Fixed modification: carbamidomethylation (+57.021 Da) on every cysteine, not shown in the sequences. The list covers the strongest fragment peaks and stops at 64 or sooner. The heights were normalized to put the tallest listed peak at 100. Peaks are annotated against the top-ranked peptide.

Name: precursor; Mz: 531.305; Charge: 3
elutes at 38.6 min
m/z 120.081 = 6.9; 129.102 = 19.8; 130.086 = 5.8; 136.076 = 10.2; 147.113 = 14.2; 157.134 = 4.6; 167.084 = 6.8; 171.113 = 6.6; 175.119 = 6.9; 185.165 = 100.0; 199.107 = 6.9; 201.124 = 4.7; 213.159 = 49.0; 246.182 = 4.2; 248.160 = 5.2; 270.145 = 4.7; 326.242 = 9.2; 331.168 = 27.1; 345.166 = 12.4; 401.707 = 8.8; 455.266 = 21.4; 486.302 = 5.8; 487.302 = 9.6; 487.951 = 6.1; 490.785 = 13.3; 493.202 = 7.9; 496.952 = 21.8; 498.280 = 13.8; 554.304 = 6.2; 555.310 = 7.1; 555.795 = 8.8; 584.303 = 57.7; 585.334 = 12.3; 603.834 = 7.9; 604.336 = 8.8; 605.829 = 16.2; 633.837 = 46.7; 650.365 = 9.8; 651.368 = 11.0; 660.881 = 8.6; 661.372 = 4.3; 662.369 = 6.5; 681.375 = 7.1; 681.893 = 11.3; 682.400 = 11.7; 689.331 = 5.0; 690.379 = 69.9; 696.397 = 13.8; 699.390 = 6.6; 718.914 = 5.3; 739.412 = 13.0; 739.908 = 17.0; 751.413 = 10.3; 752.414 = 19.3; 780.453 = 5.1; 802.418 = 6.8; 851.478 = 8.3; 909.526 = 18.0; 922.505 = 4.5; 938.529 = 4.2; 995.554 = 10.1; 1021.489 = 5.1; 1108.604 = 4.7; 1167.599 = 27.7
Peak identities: 147.113 (y1+ +K); 246.182 (y2+ +V); 780.453 (y7+); 938.529 (y9+ +GT); 995.554 (y10+ +G); 498.280 (y10++); 555.795 (y11++ +D); 1167.599 (y12+ +G); 584.303 (y12++); 633.837 (y13++ +V); 690.379 (y14++ +L); 739.908 (y15++ +V); 213.159 (b2+ +LV); 326.242 (b3+ +L); 129.102 (y1-H2O+); 130.086 (y1-NH3+); 681.375 (y14-H2O++); 185.165 (a2+); 120.081 (imm. F)
Candidate peptides:
1. LVLVGDGGTGKTTFVK (very high, 99%)
Modified residues: none
Molecular formula: C72H122N18O22
Backbone bonds with an ion: 10 of 15
Source protein: GTP-binding nuclear protein Ran (RAN, P62826)
Residues: 13-28
Protein's organism: Homo sapiens
Apparently also in the isolation window: TPALVNAAVTYSKPR (3+), giving 175.119 (y1+); 199.107 (b2+); 270.145 (b3+); 487.302 (y4+); 650.365 (y5+); 751.413 (y6+)

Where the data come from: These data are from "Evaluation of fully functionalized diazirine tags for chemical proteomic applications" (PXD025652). The sample was obtained from Homo sapiens. The peptides come from proteins digested with trypsin. Fragmentation was carried out by HCD, with Orbitrap Fusion Lumos as the instrument.